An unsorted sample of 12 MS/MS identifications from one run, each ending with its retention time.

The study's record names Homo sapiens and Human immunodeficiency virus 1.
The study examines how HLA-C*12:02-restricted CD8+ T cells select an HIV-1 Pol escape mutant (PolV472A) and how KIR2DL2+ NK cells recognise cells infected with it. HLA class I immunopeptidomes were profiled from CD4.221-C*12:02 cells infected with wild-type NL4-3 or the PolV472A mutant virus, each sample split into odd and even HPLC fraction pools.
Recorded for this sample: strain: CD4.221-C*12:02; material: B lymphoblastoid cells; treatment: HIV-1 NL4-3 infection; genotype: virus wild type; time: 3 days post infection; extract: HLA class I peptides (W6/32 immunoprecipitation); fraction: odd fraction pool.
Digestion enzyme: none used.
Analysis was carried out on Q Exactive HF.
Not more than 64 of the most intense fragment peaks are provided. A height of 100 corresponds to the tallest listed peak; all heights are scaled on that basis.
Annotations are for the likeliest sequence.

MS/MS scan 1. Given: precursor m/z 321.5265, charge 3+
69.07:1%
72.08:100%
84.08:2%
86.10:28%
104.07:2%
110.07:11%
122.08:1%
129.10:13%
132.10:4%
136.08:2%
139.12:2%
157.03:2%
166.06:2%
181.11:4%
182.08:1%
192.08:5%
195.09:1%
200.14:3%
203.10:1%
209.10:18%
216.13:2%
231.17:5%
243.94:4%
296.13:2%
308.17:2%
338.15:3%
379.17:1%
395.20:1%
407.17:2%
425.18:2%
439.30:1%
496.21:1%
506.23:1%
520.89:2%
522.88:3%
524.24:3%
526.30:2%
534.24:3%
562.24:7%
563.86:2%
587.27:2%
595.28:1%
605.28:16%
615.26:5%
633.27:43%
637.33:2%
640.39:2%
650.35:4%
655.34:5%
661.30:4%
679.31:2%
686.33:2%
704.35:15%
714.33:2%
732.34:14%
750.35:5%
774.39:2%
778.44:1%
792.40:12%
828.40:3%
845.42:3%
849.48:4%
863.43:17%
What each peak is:
ion	m/z
imm V	72.08
imm K-NH3	84.08
imm L/I	86.10
imm Y	136.08
y1	182.08
y6	650.35
y7	778.44
y8	849.48
Top candidate: IAKGPVSKY, 90%
Probable co-eluting peptide: VAHETGHVL (3+, m/z 321.51): y1 132.10, y2 231.17, b3 308.17, y5 526.30, b6 595.28, y6 655.34, b7 732.34, y7 792.40, y8 863.43
Eluted at 30.5 min

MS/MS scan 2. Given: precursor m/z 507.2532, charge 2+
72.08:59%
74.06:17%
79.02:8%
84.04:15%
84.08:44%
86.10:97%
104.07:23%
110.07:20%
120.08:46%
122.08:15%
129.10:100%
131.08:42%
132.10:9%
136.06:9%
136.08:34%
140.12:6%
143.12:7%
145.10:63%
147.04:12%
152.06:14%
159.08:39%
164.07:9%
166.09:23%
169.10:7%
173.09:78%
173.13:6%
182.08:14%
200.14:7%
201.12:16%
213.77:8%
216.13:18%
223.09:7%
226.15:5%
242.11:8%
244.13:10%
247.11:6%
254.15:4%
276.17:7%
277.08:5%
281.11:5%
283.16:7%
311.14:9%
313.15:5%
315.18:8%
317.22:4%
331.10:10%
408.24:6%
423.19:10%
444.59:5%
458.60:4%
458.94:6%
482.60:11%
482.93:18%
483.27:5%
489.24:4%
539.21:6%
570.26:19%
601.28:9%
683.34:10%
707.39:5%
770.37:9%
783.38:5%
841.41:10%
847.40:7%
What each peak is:
ion	m/z
a1	74.06
imm E-H2O	84.04
imm K-NH3	84.08
imm L/I	86.10
imm F	120.08
a2	145.10
b2	173.09
a3	216.13
b3	244.13
y2-H2O	277.08
b4-H2O	313.15
y3	423.19
y4	570.26
y5	683.34
y6	770.37
y7	841.41
Top candidate: TAASLFKEM(+15.99), 99%
Eluted at 46.0 min

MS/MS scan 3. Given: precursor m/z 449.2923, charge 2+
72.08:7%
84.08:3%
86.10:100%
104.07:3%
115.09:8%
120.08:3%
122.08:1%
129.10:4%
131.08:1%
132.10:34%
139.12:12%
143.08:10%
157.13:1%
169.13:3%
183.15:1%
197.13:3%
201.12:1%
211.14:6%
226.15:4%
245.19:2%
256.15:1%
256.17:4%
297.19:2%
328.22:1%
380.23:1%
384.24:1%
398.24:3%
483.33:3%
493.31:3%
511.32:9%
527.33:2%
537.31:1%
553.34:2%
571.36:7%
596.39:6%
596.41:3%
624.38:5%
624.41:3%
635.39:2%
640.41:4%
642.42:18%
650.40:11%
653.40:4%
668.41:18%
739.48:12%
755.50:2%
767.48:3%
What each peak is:
ion	m/z
imm K-NH3	84.08
imm L/I	86.10
a2	115.09
y1	132.10
b2	143.08
internal LP-CO	183.15
internal LP	211.14
internal PK	226.15
y2	245.19
b3	256.17
internal PKA	297.19
y3-H2O	328.22
internal PKAT	398.24
internal PKATI	511.32
y6-H2O	624.41
b7-H2O	635.39
y6	642.42
b7	653.40
y7	755.50
Top candidate: AALPKATIL, 85% / AALLLGNLL, 5%
Eluted at 54.3 min

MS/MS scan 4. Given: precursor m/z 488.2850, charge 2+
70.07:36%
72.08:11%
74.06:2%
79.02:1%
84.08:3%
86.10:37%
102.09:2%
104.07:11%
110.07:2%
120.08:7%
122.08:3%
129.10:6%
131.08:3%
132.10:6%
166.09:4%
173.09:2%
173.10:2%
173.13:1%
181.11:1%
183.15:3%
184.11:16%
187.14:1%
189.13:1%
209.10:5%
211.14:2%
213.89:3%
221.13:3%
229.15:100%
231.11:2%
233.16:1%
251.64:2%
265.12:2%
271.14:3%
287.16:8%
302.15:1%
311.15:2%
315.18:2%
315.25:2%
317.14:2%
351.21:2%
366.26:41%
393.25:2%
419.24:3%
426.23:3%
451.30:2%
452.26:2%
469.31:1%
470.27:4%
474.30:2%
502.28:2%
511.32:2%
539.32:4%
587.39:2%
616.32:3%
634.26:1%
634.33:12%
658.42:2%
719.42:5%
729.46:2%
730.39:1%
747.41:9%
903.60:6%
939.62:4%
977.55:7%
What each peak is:
ion	m/z
imm P	70.07
imm T	74.06
imm L/I	86.10
imm H	110.07
y1	132.10
a2	181.11
b2	209.10
y2-H2O	211.14
y2	229.15
b5-H2O^2+	251.64
b4	419.24
internal PLTN	426.23
b5-H2O	502.28
y5-H2O	539.32
b6-H2O	616.32
b6	634.33
a7	719.42
b7-NH3	730.39
b7	747.41
Top candidate: HAPLTNIPL, 99%
Eluted at 57.3 min

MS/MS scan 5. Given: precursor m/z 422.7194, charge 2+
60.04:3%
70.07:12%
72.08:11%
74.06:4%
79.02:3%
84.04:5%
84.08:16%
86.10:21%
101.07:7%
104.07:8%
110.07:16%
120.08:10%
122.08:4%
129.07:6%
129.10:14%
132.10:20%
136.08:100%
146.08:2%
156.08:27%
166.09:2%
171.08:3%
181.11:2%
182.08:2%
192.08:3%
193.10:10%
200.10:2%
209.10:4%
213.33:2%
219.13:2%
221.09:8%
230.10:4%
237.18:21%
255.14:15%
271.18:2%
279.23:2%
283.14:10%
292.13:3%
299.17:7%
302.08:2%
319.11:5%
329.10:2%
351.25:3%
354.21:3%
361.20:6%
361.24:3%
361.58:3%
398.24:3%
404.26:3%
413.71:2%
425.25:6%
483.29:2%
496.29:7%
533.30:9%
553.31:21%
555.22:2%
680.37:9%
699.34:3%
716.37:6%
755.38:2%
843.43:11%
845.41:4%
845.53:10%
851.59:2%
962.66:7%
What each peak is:
ion	m/z
imm V	72.08
a2	101.07
imm H	110.07
b2	129.07
imm Y	136.08
y1	156.08
internal GY-CO	193.10
internal GAA	200.10
internal GY	221.09
y2	255.14
b3	292.13
internal GAAV	299.17
y3	354.21
parent-H2O^2+	413.71
y4	425.25
y5	496.29
y6	553.31
y7	716.37
Top candidate: AGYGAAVVH, 99%
Eluted at 37.4 min

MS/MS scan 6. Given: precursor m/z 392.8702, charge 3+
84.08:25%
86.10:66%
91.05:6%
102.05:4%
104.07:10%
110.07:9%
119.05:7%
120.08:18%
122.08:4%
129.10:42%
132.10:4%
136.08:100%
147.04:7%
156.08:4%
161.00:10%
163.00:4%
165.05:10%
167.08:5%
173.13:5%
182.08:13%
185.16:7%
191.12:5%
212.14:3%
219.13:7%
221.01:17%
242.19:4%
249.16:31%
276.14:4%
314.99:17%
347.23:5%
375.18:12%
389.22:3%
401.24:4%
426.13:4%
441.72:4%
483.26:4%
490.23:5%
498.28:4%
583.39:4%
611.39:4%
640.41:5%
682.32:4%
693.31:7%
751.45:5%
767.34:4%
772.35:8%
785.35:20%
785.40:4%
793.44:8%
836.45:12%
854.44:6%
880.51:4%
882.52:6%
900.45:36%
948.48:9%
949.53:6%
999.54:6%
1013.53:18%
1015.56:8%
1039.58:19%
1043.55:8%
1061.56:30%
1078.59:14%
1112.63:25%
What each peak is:
ion	m/z
imm K-NH3	84.08
imm L/I	86.10
y1	132.10
imm Y	136.08
y2	219.13
a2	249.16
y3	347.23
internal DYM(+15.99)	426.13
y7-H2O^2+	441.72
y6	772.35
y7-CH4SO	836.45
y7	900.45
y8-CH4SO	949.53
y8	1013.53
Top candidate: YIKDYM(+15.99)KSI, 99%
Eluted at 37.9 min

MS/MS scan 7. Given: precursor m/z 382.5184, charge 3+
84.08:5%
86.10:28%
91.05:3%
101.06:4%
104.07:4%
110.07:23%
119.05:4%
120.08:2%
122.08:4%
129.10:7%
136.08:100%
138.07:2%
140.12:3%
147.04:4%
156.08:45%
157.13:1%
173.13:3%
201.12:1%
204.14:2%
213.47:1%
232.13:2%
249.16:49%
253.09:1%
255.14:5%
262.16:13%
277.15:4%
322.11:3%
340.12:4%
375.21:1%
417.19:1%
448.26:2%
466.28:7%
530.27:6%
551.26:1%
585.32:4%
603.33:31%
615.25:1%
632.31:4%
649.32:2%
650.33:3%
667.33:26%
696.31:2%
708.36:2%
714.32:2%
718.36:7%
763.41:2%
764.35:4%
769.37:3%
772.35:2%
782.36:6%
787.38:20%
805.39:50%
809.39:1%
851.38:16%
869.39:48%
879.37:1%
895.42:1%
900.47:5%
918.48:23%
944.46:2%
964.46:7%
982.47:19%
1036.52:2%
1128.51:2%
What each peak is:
ion	m/z
imm K-NH3	84.08
imm L/I	86.10
imm H	110.07
imm Y	136.08
y1-H2O	138.07
y1	156.08
internal IS-CO	173.13
internal IS	201.12
a2	249.16
internal DH	253.09
y2	255.14
b2	277.15
internal SDH-H2O	322.11
internal SDH	340.12
internal M(+15.99)KV	375.21
y4-CH4SO	466.28
y4	530.27
y5-CH4SO	603.33
y5	667.33
y6-CH4SO	718.36
y6-H2O	764.35
y6	782.36
y7-CH4SO	805.39
y7-H2O	851.38
y7	869.39
y8-CH4SO	918.48
y8-H2O	964.46
y8	982.47
Top candidate: YISDHM(+15.99)KVH, 99%
Eluted at 26.0 min

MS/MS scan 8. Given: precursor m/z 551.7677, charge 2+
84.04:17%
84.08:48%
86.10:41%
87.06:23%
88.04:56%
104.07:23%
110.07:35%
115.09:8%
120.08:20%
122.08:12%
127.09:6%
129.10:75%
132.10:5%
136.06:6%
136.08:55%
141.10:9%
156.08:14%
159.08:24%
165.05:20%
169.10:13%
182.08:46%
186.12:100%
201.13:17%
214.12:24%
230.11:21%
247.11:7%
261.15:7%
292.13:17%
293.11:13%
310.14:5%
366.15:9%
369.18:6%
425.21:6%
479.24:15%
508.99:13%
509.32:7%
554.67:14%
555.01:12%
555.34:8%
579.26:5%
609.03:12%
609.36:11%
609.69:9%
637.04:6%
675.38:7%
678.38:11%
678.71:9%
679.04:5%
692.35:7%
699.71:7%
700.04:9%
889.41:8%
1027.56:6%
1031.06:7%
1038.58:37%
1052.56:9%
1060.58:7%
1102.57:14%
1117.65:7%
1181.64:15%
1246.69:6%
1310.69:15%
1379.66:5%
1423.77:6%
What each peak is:
ion	m/z
imm Q-NH3	84.04
imm L/I	86.10
a1	87.06
imm H	110.07
imm Y	136.08
y1	182.08
a2	186.12
b2	214.12
y2-H2O	292.13
y2-NH3	293.11
y2	310.14
internal NNH	366.15
internal NNHI	479.24
b5	579.26
b6	692.35
y7	889.41
Top candidate: NVNNHITQY, 99%
Eluted at 37.1 min

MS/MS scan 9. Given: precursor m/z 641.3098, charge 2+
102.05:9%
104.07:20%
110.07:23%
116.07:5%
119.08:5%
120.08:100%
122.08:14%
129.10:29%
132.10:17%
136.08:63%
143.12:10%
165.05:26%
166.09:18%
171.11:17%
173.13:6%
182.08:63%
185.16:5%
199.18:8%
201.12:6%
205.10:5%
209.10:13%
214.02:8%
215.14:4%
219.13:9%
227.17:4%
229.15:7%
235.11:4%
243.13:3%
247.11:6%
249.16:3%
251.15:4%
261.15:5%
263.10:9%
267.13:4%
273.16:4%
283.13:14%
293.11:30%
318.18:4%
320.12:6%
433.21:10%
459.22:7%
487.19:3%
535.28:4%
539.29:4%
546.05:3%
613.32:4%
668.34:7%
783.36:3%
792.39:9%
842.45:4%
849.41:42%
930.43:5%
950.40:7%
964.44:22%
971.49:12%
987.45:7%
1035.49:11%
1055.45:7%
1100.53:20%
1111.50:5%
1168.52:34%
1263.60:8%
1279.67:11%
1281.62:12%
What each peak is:
ion	m/z
imm E	102.05
imm F	120.08
imm Y	136.08
a2	143.12
b2	171.11
y1	182.08
internal GF	205.10
internal FD-CO	235.11
internal FD	263.10
y2-H2O	293.11
b3	318.18
internal GFD	320.12
b4	433.21
y6	792.39
b8	842.45
y7	849.41
y8	964.44
b9	971.49
b10	1100.53
y9	1111.50
y10	1168.52
Top candidate: LGFDGPRVEEY, 99%
Eluted at 58.5 min

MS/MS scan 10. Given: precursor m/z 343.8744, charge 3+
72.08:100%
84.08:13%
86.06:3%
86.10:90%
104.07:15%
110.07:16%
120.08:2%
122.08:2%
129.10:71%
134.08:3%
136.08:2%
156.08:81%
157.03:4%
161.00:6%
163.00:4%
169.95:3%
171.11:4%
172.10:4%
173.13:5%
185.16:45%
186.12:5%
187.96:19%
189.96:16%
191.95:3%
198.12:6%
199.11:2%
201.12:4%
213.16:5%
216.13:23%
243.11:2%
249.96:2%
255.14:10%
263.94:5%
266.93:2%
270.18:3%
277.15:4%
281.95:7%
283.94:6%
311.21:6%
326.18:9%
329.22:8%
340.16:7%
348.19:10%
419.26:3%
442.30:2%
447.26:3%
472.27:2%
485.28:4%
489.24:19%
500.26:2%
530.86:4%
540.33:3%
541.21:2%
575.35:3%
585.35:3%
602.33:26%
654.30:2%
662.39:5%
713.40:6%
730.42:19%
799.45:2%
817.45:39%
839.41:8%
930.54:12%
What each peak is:
ion	m/z
imm V	72.08
imm K-NH3	84.08
imm L/I	86.10
imm H	110.07
imm Y	136.08
y1	156.08
internal AV	171.11
internal IS-CO	173.13
a2	185.16
internal SK-H2O	198.12
internal IS	201.12
b2	213.16
internal SK	216.13
y2	255.14
internal LY	277.15
internal ISK-H2O	311.21
y3	326.18
internal ISK	329.22
internal LYA	348.19
internal ISKL	442.30
internal LYAV	447.26
y4	489.24
y5	602.33
y6-NH3	713.40
y6	730.42
y7-H2O	799.45
y7	817.45
y8	930.54
Top candidate: VISKLYAVH, 99%
Eluted at 39.8 min

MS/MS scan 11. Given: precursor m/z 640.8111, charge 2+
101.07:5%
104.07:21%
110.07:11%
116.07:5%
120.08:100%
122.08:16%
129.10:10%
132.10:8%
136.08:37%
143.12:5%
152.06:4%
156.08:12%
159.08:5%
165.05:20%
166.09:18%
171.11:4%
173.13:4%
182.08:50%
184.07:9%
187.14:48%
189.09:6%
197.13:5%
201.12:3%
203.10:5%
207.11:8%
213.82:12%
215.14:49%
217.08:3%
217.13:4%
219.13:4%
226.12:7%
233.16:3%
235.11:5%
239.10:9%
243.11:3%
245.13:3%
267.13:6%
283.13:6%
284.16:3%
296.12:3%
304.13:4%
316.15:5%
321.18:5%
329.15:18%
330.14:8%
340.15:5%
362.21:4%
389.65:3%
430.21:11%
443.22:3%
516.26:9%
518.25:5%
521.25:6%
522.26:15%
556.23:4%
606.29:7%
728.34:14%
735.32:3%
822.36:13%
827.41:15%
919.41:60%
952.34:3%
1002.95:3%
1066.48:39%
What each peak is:
ion	m/z
imm H	110.07
imm F	120.08
imm Y	136.08
y1	156.08
internal LS-CO	173.13
a2	187.14
internal SE-CO	189.09
b2-H2O	197.13
internal LS	201.12
b2	215.14
internal SE	217.08
internal FP-CO	217.13
y2	243.11
internal FP	245.13
y3	330.14
b3	362.21
y4	443.22
y5	606.29
y6	735.32
y7	822.36
y8	919.41
y9	1066.48
Top candidate: TIFPSEYLSSH, 99%
Eluted at 63.7 min

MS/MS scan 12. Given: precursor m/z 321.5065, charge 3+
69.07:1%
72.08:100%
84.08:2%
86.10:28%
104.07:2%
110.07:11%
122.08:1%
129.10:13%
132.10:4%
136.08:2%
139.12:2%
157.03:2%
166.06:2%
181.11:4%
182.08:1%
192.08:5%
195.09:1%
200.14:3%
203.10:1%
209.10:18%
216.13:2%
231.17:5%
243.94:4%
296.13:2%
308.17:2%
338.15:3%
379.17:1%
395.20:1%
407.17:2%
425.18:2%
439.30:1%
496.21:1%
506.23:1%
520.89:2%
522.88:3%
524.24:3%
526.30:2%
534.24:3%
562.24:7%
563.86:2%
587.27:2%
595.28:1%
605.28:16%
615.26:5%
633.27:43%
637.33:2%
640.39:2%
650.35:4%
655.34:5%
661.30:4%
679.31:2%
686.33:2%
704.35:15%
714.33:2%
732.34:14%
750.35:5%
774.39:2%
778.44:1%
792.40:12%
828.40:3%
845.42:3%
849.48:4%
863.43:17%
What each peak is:
ion	m/z
imm V	72.08
imm L/I	86.10
imm H	110.07
y1	132.10
internal AH-CO	181.11
internal GH	195.09
internal AH	209.10
y2	231.17
internal TGH	296.13
b3	308.17
internal AHE	338.15
internal TGHV	395.20
internal HETG	425.18
y5	526.30
b6	595.28
y6-H2O	637.33
y6	655.34
a7	704.35
b7-H2O	714.33
b7	732.34
y7-H2O	774.39
y7	792.40
y8-H2O	845.42
y8	863.43
Top candidate: VAHETGHVL, 95%
Eluted at 30.5 min